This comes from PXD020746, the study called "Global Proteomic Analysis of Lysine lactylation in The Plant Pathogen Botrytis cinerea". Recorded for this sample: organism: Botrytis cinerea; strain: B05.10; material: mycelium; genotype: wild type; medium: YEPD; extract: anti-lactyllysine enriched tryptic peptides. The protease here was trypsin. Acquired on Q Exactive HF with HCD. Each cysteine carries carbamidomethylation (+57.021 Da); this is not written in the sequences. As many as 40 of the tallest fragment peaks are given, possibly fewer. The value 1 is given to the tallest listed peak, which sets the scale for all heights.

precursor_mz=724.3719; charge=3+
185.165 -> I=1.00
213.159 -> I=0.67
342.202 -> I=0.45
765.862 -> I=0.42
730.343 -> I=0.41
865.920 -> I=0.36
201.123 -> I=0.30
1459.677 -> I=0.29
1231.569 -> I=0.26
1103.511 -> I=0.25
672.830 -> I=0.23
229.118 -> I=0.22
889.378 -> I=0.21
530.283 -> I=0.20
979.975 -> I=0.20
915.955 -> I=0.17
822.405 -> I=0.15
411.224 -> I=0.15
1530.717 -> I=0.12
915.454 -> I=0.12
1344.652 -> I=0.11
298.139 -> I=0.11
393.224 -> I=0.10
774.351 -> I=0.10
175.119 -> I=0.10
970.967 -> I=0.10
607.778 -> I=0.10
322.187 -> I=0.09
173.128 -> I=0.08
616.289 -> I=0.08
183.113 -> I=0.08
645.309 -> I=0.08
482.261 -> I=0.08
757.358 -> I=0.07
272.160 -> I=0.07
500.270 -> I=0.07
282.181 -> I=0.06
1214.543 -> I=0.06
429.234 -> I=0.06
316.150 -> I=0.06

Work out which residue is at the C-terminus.
R = arginine.

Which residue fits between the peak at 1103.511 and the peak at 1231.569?
The match is glutamine (Q): gap 128.058, residue mass 128.059.

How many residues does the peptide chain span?
Number of residues: 18.

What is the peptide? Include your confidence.
IVEVSLADLQK[hydroxyisobutyryl]DEDHAFR (prob. 0.90)

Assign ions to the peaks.
173.128 int SL-CO; 175.119 y1; 183.113 int SL-H2O; 185.165 a2; 201.123 int SL; 213.159 b2; 229.118 int VE; 272.160 int SLA; 298.139 int EVS-H2O; 316.150 int EVS; 322.187 y2; 342.202 b3; 393.224 y3; 429.234 int EVSL; 530.283 y4; 607.778 y9-NH3^2; 616.289 y9^2; 645.309 y5; 672.830 y10^2; 730.343 y11^2; 765.862 y12^2; 774.351 y6; 822.405 y13^2; 865.920 y14^2; 889.378 y7; 915.454 y15^2; 915.955 y15^2 13C; 970.967 y16-H2O^2; 979.975 y16^2; 1103.511 y8; 1214.543 y9-NH3; 1231.569 y9; 1344.652 y10; 1459.677 y11; 1530.717 y12

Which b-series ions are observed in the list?
b2 and b3.

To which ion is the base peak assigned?
Assignment for m/z 185.165: a2, i.e. the first 2 residues (IV), charge 1+, minus CO.